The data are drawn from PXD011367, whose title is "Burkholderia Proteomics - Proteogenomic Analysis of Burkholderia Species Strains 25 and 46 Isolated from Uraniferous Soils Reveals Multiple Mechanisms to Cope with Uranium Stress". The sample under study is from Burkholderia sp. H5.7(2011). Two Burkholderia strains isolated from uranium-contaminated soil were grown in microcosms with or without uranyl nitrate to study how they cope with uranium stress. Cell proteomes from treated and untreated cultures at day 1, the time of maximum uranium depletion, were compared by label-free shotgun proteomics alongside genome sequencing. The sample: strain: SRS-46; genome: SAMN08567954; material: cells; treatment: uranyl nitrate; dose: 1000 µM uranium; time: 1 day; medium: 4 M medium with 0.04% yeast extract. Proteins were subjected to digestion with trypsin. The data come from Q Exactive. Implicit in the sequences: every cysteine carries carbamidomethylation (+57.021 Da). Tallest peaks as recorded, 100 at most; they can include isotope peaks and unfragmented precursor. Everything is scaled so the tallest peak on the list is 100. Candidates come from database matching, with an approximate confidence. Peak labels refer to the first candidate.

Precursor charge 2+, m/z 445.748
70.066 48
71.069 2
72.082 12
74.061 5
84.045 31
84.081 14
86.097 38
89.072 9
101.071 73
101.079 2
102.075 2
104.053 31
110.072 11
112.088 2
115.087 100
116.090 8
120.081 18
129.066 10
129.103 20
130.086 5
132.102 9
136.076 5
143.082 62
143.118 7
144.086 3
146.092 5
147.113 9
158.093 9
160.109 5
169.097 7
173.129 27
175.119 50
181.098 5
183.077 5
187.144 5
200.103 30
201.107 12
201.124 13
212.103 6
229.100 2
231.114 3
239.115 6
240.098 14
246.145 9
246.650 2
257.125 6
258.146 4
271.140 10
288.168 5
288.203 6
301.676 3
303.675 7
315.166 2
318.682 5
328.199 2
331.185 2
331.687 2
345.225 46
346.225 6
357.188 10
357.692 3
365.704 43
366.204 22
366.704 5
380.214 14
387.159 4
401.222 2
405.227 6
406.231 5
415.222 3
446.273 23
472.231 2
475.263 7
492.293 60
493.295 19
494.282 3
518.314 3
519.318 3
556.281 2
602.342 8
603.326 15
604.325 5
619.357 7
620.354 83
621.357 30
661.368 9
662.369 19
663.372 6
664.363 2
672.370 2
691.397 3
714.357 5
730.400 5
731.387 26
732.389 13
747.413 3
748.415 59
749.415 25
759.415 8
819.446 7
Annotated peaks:
a2+ 115.087
y5+ 620.354
Q immonium 101.071
b2+ 143.082
y4+ 492.293
y6+ 748.415
y1+ 175.119
y3+ 345.225
L/I immonium 86.097
Q-NH3 immonium 84.045
internal-AQ 200.103
y5+ 13C 621.357
y6-NH3+ 731.387
y6+ 13C 749.415
y4+ 13C 493.295
F immonium 120.081
y5-NH3+ 603.326
y6-NH3+ 13C 732.389
b3+ 271.140
y1-NH3+ 158.093
a2+ 13C 116.090
y7+ 819.446
y4-NH3+ 475.263
y3+ 13C 346.225
internal-QQ 257.125
y2+ 288.203
y5-NH3+ 13C 604.325
b2+ 13C 144.086
y3-NH3+ 328.199
y4++ 246.650
R-NH3 immonium 112.088
Q immonium 13C 102.075
Candidates: {"AAQQFGIR": 0.99}
Modifications: none | Monoisotopic mass: 889.4770 Da | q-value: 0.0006 | Neutral mass: 889.481 Da | Residues whose order the peaks leave open: none